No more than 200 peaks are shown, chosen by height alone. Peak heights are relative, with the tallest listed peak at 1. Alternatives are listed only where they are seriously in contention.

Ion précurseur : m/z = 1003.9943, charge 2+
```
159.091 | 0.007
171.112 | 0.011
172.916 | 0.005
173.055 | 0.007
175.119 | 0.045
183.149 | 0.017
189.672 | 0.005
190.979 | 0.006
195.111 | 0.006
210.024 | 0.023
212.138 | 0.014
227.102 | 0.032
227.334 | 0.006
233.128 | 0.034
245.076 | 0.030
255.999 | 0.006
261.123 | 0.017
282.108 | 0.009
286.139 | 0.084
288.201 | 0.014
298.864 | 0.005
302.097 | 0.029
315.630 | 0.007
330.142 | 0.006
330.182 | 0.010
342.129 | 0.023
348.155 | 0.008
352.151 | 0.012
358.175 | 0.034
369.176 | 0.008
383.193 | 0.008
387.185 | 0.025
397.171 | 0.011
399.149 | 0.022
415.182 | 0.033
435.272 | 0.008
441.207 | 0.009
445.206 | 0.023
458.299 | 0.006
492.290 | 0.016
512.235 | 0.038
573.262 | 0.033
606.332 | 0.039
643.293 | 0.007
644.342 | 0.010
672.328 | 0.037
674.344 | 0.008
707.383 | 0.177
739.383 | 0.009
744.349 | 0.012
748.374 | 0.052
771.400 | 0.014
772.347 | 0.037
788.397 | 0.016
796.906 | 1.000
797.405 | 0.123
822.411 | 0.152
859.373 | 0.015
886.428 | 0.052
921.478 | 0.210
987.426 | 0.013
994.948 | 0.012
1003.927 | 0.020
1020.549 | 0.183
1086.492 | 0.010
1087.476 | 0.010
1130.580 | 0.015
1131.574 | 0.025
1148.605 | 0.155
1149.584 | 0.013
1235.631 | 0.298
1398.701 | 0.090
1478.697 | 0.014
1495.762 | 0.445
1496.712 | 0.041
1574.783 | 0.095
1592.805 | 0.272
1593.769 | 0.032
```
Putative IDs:
  IGDEPPYSQVVDTNGFLR 99%
Modified residues: none; Theoretical neutral mass: 2005.9745 Da; Error: -0.2 ppm; Explained intensity: 90%; Backbone bonds with an ion: 16 of 17; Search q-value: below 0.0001; From protein: Rhomboid-type serine protease (SMACR_03999, A0A8S8ZP69); Position in protein: 400-417; Precursor neutral mass: 2005.974 Da; Order not fixed by the main ion series: I1-G2
Annotated peaks:
- b2, 171.11
- internal-GD, 173.06
- y1, 175.12
- internal-PP, 195.11
- internal-EP, 227.10
- internal-PY-CO, 233.13
- internal-DE, 245.08
- internal-PY, 261.12
- b3, 286.14
- y2, 288.20
- internal-GDE, 302.10
- internal-PYS-H2O, 330.14
- internal-DEP, 342.13
- internal-PYS, 348.16
- internal-PPY, 358.18
- a4, 387.19
- b4-H2O, 397.17
- internal-GDEP, 399.15
- b4, 415.18
- y3, 435.27
- internal-PPYS, 445.21
- y4, 492.29
- b5, 512.24
- internal-PPYSQ, 573.26
- y5, 606.33
- y6, 707.38
- y13-H2O++, 739.38
- y13++, 748.37
- b7, 772.35
- y14-NH3++, 788.40
- y14++, 796.91
- y14++ isotope, 797.41
- y7, 822.41
- b8, 859.37
- y8, 921.48
- b9, 987.43
- y9, 1020.55
- b10, 1086.49
- y10-H2O, 1130.58
- y10-NH3, 1131.57
- y10, 1148.61
- y11, 1235.63
- y12, 1398.70
- y13-NH3, 1478.70
- y13, 1495.76
- y14-H2O, 1574.78
- y14, 1592.81

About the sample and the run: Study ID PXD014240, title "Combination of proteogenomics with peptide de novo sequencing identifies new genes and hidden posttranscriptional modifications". Species sampled: Sordaria macrospora. The protease here was trypsin.